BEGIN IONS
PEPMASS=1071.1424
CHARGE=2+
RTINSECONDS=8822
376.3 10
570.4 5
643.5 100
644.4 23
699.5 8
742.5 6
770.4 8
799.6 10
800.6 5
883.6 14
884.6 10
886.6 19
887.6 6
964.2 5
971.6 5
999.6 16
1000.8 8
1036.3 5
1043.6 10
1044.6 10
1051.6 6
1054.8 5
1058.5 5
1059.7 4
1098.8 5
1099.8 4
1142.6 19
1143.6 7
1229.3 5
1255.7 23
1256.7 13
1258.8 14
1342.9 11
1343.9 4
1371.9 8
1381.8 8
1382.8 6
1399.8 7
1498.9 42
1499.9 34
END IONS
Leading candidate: [+229.1629]-VLQEALC[+57.0215]VISGVPGLK[+229.1629]
Match probability: 0.99
Chemical formula: C91[13C]8H171N21[15N]2O26S
Monoisotopic mass: 2140.2695 Da
Matched intensity: 85%
Bond coverage: 11 of 15
Organism: Homo sapiens
Observed mass: 2140.270 Da
Matched peaks:
  376.3 y1+
  570.4 b3+
  643.5 y4+
  644.4 y4+ isotope
  699.5 b4+
  770.4 b5+
  799.6 y6+
  800.6 y6+ isotope
  883.6 b6+
  886.6 y7+
  887.6 y7+ isotope
  999.6 y8+
  1000.8 y8+ isotope
  1043.6 b7+
  1098.8 y9+
  1099.8 y9+ isotope
  1142.6 b8+
  1143.6 b8+ isotope
  1255.7 b9+
  1256.7 b9+ isotope
  1258.8 y10+
  1342.9 b10+
  1343.9 b10+ isotope
  1381.8 b11-H2O+
  1399.8 b11+
  1498.9 b12+
  1499.9 b12+ isotope

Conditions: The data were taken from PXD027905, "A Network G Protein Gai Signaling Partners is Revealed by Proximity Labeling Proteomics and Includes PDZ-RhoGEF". Sample origin: Homo sapiens. Reduction with DTT, chloroacetamide alkylation, trypsin digestion, C18 desalting, TMT10plex labeling, pooled, high-pH reversed-phase fractionation into 8 fractions; nano-LC C18 50 cm, Orbitrap Fusion, multinotch SPS-MS3 quantitation. Protein digestion was performed with trypsin. Acquisition: CID on Orbitrap Fusion. MS2 resolution: low (0.5 m/z tolerance).